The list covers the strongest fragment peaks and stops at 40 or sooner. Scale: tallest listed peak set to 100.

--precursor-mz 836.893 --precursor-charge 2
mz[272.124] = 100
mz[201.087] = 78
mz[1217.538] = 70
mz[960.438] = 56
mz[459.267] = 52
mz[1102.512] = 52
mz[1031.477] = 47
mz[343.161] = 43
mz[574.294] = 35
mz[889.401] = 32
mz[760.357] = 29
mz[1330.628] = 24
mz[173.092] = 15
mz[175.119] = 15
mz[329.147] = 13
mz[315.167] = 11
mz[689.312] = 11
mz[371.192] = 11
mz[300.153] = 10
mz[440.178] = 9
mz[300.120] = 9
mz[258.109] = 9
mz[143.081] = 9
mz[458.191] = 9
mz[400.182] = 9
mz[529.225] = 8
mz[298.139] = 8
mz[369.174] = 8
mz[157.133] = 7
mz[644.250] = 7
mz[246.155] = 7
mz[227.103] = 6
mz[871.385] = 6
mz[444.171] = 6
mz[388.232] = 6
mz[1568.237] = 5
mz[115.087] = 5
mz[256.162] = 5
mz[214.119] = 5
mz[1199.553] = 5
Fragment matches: 175.119 (y1), 246.155 (y2), 388.232 (y4), 459.267 (y5), 574.294 (y6), 760.357 (y8), 889.401 (y9), 960.438 (y10), 1031.477 (y11), 1102.512 (y12), 1217.538 (y13), 1330.628 (y14), 201.087 (b2), 272.124 (b3), 343.161 (b4), 871.385 (y9-H2O), 173.092 (a2), 315.167 (a4), 115.087 (internal AA-CO), 143.081 (internal AA), 214.119 (internal AAA), 258.109 (internal DAA), 300.153 (internal AID), 329.147 (internal DAAA), 371.192 (internal AAID)
Peptide: AEAAIDAAAEADDAAAAR (99%)
Modifications: none
Intensity explained: 87%
Backbone bonds with an ion: 14 of 17

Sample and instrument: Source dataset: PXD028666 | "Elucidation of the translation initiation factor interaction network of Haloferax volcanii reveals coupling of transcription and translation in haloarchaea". organism=Haloferax volcanii. The study maps the protein-protein interaction network of archaeal translation initiation factors and RNA polymerase subunits in Haloferax volcanii. N-terminally His6-tagged baits were overproduced in deletion or wild-type strains, affinity isolated under high salt, and co-isolated proteins identified by LC-MS/MS, with DHFR-overproducing and empty-vector strains as negative controls, in three biological replicates. Nickel-chelating Sepharose affinity eluates dialyzed, trypsin digested, C18 desalted; nanoLC on 50 cm C18 column, Orbitrap Velos Pro, data-dependent CID or HCD MS/MS; Proteome Discoverer SEQUEST search. Sample conditions: material: cytoplasmic extract, nickel affinity eluate; extract: His6-tag co-affinity isolation, tryptic digest. The protease used was trypsin. Run on LTQ Orbitrap Velos, fragmented with HCD.